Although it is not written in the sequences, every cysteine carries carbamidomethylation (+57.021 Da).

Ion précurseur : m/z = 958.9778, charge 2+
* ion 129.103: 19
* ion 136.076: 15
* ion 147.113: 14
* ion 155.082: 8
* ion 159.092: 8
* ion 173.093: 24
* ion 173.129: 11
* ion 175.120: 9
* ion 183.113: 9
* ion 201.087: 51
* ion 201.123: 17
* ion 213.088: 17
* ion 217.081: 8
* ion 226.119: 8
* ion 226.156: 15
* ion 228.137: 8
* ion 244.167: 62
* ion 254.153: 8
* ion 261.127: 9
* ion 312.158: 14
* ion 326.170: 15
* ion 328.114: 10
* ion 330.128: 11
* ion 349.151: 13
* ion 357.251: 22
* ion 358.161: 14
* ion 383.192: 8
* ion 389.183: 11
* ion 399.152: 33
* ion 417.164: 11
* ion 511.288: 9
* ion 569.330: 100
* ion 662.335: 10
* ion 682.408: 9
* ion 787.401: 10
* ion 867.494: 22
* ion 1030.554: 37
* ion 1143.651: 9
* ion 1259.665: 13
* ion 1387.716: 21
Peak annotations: y1 at 147.11, y2 at 244.17, y3 at 357.25, y5 at 569.33, y6 at 682.41, y8 at 867.49, y9 at 1030.55, y10 at 1143.65, y12 at 1387.72, b2 at 201.09, b3 at 330.13, b4 at 417.16, y1-H2O at 129.10, y2-H2O at 226.16, b4-H2O at 399.15, a2 at 173.09, internal SI-CO at 173.13, internal SI-H2O at 183.11, internal SI at 201.12, internal PD at 213.09, internal ES at 217.08, internal NI at 228.14, internal IPD at 326.17, internal YAN at 349.15, internal IED at 358.16, imm(Y) at 136.08
Call: AEESIEDIYANIPDLPK
Probability correct: 0.99
Modifications: none
Elemental formula: C85H133N19O31
Mass error: -0.2 ppm
Intensity explained: 81%
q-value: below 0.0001
Protein match: Palmdelphin (PALMD, Q9NP74)
Protein positions: 132-148

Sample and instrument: The origin of the sample is Homo sapiens. Sample conditions: material: subcutaneous abdominal adipose tissue; clinical group: morbid obesity; time: baseline (at surgery). For digestion, trypsin was used. Fragmentation by HCD; spectra measured on Q Exactive HF.